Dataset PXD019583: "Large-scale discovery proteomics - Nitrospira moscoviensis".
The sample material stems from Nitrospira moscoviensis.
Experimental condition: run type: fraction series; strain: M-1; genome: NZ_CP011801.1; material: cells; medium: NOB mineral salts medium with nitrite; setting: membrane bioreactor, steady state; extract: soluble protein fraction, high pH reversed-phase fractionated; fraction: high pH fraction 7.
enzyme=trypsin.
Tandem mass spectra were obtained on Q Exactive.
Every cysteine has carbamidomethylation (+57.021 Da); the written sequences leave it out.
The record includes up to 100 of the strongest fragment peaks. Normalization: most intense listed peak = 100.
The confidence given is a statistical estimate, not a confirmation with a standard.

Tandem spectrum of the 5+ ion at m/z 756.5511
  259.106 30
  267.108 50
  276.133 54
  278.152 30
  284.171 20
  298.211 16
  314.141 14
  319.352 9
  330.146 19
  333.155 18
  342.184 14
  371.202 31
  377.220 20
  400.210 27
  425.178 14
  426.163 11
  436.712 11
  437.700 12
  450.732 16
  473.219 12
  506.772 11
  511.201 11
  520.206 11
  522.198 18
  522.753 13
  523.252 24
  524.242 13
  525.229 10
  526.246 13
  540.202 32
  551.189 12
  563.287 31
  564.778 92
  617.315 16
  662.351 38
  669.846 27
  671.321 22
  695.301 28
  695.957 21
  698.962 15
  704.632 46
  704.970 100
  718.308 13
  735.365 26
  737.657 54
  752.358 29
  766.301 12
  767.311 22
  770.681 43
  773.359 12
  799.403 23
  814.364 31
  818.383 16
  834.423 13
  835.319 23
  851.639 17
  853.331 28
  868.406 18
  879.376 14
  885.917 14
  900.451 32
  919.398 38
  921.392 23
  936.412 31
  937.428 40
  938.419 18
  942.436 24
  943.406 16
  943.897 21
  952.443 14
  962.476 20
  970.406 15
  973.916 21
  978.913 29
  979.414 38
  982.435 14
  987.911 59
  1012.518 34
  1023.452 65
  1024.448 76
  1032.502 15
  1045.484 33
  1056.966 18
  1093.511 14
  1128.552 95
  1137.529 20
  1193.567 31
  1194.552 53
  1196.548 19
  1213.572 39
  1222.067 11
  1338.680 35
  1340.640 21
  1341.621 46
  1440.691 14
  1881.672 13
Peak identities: y2 +MK (278.152) | y3 +V (377.220) | y5 +AD (563.287) | y6 +V (662.351) | y7 +H (799.403) | y7^2+ (400.210) | y8 +T (900.451) | y8^2+ (450.732) | y10 +PM (1128.552) | y10^2+ (564.778) | y12 +PL (1338.680) | y12^2+ (669.846) | y13^2+ +M (735.365) | y15^2+ +VV (834.423) | b2 +HE (267.108) | b5 +EGS (540.202) | b7 +PE (766.301) | b8 +S (853.331) | b9^2+ +W (520.206) | b14^2+ (767.311) | b18^2+ (987.911) | b19^3+ +H (704.632) | b20^3+ +V (737.657) | b21^3+ +V (770.681) | b22^3+ +M (814.364) | b5-18 (522.198) | b8-18 (835.319) | b9-18^2+ (511.201) | b17-18^2+ (943.406) | b17-17^2+ (943.897) | b18-18^2+ (978.913) | b18-17^2+ (979.414) | int PMT (330.146) | int MPL (342.184) | b19^3+ iso1 (704.970)
Match: HEEGSPESWQATHGPWSAHVVMPLPMTHVADVMK (confident)
Mods: none | Chemical formula: C167H248N46O49S3 | Monoisotopic mass: 3777.7490 Da | Mass error: -7.9 ppm | Backbone bonds with an ion: 18 of 33 | Taxon: Nitrospira moscoviensis | Order not shown by the fragments: H1-E2, E3-S5, P6-E7, Q10-G14, P15-A18, P23-L24, P25-M26, A30-D31, M33-K34
Probable second peptide in the scan: IIAAVSAAAQGTPAPAEMAQWGR (3+, m/z 756.39): b3 (298.211) | y5 (617.315) | y9 (1045.484) | y11 (1213.572)